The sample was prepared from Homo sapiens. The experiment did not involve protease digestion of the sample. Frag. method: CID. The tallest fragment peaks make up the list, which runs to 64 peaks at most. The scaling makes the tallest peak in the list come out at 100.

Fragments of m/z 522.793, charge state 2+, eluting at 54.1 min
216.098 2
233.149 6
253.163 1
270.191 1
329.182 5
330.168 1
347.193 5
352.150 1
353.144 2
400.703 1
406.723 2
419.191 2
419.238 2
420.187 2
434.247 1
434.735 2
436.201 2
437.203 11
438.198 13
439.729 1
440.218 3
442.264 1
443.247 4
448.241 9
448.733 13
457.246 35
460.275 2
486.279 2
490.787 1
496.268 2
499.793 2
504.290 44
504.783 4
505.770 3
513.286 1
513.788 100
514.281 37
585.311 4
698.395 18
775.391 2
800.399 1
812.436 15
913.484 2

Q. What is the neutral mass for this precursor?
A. In daltons, 1043.571, from (m/z − 1.00728) × 2.

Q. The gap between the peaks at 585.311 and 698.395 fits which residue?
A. For a gap of 113.084, the match is leucine or isoleucine (L/I), with residue mass 113.084.

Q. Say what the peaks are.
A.
233.15 → y2 +TL
347.19 → y3 +N
460.28 → y4 +I
775.39 → y7 +SNN
270.19 → b2 +IR
585.31 → b5 +SNN
698.40 → b6 +I
812.44 → b7 +N
406.72 → b7^2+
913.48 → b8 +T
457.25 → b8^2+
329.18 → y3-H2O
330.17 → y3-NH3
442.26 → y4-H2O
443.25 → y4-NH3
253.16 → b2-NH3
448.24 → b8-H2O^2+
448.73 → b8-NH3^2+
513.79 → parent-H2O^2+
514.28 → parent-NH3^2+
216.10 → int. NT

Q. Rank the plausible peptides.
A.
1. IRSNNINTL [0.99]

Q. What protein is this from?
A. BBSome complex member BBS2 (BBS2, Q9BXC9), residues 702 to 710.

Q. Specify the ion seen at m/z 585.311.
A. The ion observed at m/z 585.311 is b5. It represents the first 5 residues (IRSNN), charge 1+.

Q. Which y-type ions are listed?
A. y2, y3, y4 and y7.

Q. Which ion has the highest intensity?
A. The peak at m/z 513.788 is assigned to parent-H2O^2+, which represents the whole peptide after loss of water.